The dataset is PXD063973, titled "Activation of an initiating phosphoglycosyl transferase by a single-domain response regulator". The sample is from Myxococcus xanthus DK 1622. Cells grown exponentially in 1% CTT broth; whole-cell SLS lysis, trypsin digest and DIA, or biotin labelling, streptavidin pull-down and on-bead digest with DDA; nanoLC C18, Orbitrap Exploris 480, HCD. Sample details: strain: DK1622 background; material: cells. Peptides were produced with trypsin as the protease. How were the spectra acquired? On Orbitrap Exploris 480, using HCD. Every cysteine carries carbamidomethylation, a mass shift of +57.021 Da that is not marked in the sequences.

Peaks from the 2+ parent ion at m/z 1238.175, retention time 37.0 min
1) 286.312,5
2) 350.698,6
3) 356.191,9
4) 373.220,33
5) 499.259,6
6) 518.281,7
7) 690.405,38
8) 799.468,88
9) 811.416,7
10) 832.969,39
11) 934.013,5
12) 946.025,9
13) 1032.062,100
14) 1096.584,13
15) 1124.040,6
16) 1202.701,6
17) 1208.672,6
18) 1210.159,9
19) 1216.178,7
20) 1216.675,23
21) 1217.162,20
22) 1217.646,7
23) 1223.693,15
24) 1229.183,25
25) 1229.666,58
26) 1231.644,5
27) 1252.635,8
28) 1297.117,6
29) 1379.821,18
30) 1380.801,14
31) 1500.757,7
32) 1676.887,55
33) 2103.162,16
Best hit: LALDATPEGLDRPLVDALLEPTR
ID confidence: good
Chemical formula: C109H183N29O36
Matched intensity: 76%
Cleavages seen: 7 of 22
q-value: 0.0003
Observed mass: 2474.335 Da
What each peak is: 356.191 (y3-NH3), 373.220 (y3), 690.405 (y12++), 799.468 (y7), 811.416 (b8), 832.969 (y15++), 946.025 (y17++), 1032.062 (y19++), 1223.693 (y11), 1229.183 (precursor-H2O++), 1229.666 (precursor-NH3++), 1252.635 (b12), 1379.821 (y12), 1676.887 (b16), 2103.162 (b20)